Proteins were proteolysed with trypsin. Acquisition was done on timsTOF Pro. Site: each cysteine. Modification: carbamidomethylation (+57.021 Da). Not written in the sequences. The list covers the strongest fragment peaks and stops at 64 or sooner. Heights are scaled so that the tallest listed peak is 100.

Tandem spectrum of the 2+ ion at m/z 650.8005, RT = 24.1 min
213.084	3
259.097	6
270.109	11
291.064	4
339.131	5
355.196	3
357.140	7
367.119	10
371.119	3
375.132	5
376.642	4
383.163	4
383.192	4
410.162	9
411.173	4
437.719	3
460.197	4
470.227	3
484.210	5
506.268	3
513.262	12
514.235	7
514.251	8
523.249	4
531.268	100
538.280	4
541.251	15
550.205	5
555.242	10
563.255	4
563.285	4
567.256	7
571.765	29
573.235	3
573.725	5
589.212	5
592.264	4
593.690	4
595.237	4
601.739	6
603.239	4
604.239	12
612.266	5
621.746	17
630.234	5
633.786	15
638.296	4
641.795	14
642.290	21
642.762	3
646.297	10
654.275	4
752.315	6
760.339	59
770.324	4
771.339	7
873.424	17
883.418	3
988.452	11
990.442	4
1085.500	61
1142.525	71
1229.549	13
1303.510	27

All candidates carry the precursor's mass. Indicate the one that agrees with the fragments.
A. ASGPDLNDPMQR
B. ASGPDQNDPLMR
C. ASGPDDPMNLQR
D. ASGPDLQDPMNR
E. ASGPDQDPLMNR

Choose A, ASGPDLNDPMQR.

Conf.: very strong, 99%
Explained peaks: internal GPD (270.109), internal SGPD (357.140), internal GPDL (383.192), b5-H2O (410.162), y4-H2O (513.262), y4-NH3 (514.251), b6-H2O (523.249), y4 (531.268), b6 (541.251), internal PDLND (555.242), y10-NH3²⁺ (563.255), y10²⁺ (571.765), parent-H2O²⁺ (641.795), parent-NH3²⁺ (642.290), y5 (646.297), b8-H2O (752.315), y6 (760.339), b8 (770.324), y7 (873.424), y8 (988.452), y9 (1085.500), y10 (1142.525), y11 (1229.549)